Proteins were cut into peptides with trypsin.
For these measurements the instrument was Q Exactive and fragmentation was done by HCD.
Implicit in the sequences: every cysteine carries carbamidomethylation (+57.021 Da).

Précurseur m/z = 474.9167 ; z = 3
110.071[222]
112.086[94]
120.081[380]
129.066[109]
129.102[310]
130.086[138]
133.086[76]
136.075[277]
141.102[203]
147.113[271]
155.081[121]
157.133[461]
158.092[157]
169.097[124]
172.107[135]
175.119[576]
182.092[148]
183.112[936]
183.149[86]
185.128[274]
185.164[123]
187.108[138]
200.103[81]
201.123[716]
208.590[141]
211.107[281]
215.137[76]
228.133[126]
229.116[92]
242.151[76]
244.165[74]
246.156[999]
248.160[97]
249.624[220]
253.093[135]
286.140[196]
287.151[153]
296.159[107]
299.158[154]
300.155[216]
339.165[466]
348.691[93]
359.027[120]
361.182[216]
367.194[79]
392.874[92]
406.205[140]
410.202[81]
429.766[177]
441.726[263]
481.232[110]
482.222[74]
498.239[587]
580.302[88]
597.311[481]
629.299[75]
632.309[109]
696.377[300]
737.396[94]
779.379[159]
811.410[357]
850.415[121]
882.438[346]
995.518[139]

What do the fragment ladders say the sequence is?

A neutral mass of 1421.728 Da follows from the precursor at m/z 474.9167 with charge 3+.

We read the y series from the C-terminus, starting from water plus a proton (19.018):
y1 175.119: +156.101 = R
y2 246.156: +71.037 = A
y3 361.182: +115.026 = D
y4 498.239: +137.057 = H
y5 597.311: +99.072 = V
y6 696.377: +99.066 = V
y7 811.410: +115.033 = D
y8 882.438: +71.028 = A
y9 995.518: +113.080 = L/I
From the final y ion to the full peptide (MH+): 427.22 = a gap, left open

These singly charged ions give only part of the sequence: [gap 427.22]LADVVHDAR. L stands for leucine or isoleucine, which have the same mass.

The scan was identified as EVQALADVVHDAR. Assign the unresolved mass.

427.22: EVQA, 427.207 by calculation
Its calculated mass is 1421.726 Da, and the precursor gives 1421.728.

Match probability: 0.99
Fragment ions:
y1: 175.12
y2: 246.16
y3: 361.18
y4: 498.24
y4++: 249.62
y5: 597.31
y5++: 299.16
y6: 696.38
y6++: 348.69
y7: 811.41
y7++: 406.21
y8: 882.44
y8++: 441.73
y9: 995.52
b2: 229.12
y1-NH3: 158.09
b2-H2O: 211.11
b3-H2O: 339.17
b4-H2O: 410.20
a2: 201.12
int. AL-CO: 157.13
int. QA-CO: 172.11
int. AL: 185.13
int. QA: 200.10
int. VQ: 228.13
int. HD: 253.09
int. ADV: 286.14
int. LAD: 300.16
immonium H: 110.07
immonium R-NH3: 112.09